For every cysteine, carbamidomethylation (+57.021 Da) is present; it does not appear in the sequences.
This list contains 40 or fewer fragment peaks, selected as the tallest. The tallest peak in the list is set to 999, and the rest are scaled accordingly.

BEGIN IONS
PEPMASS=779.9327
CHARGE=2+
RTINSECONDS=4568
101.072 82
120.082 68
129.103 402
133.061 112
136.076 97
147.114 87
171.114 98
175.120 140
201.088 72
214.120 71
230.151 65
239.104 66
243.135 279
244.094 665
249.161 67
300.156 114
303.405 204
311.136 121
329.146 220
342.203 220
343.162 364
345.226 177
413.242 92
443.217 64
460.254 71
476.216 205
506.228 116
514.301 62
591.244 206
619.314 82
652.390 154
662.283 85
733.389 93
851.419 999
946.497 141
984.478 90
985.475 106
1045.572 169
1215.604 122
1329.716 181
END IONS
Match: TKGNIVNVSSVN[+0.9840]GIR (secure, 98%)
PTMs: deamidation on N12
Precursor error: +2.2 ppm
Share of listed intensity explained: 16%
Cleavages seen: 7 of 14
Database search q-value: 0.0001
Observed mass: 1557.851 Da
Interpreted peaks:
y1 175.120
b2 230.151
y3 345.226
y4 460.254
b5 514.301
y7 733.389
y9 946.497
y10 1045.572
y13 1329.716

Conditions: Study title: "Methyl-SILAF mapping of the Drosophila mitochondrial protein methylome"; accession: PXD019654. This sample is of Drosophila melanogaster origin. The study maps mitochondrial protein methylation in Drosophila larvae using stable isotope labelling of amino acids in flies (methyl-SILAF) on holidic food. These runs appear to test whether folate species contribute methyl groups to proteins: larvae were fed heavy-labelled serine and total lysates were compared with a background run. For digestion, trypsin was used. The fragmentation method was HCD.